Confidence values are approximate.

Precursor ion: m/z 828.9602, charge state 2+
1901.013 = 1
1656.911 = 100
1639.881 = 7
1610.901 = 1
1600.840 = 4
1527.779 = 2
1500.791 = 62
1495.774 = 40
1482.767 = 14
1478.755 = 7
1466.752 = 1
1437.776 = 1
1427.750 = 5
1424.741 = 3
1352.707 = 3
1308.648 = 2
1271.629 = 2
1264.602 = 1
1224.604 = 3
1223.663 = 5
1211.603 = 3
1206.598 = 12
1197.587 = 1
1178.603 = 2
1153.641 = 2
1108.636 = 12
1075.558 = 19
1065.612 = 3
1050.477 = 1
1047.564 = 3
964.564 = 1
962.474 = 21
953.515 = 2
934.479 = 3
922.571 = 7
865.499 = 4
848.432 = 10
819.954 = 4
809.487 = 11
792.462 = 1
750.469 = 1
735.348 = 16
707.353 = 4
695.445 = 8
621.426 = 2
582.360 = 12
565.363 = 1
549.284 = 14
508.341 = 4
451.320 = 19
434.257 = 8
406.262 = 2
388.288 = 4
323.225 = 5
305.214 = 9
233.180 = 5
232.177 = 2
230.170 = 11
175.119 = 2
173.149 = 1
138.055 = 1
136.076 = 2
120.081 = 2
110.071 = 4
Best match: [+304.2071]-EDGELNLMK[+304.2071] [99%]
Chemical formula: C59[13C]14H123N13[15N]4O23S
Calculated mass: 1655.9050 Da
Precursor error: +0.5 ppm
Explained intensity: 57%
Backbone bonds with an ion: 7 of 8
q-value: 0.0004
Protein: FACT complex subunit (Supt16h, D4A4J0)
Position in protein: 176-184
Taxon: Rattus norvegicus
Observed mass: 1655.906 Da
Peaks accounted for: 305.214 is whole tag, 406.262 is a1, 434.257 is b1, 451.320 is y1, 549.284 is b2, 582.360 is y2, 695.445 is y3, 707.353 is a4, 735.348 is b4, 792.462 is y4-NH3, 809.487 is y4, 819.954 is prec-H2O++, 848.432 is b5, 922.571 is y5, 934.479 is a6, 962.474 is b6, 1047.564 is a7, 1075.558 is b7, 1108.636 is y7, 1178.603 is a8, 1206.598 is b8, 1223.663 is y8, 1656.911 is prec

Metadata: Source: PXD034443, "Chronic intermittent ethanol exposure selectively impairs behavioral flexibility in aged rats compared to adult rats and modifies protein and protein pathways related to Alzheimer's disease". Biological source: Rattus norvegicus. Enzymatic digestion was performed using trypsin. MS/MS acquired on Q Exactive HF.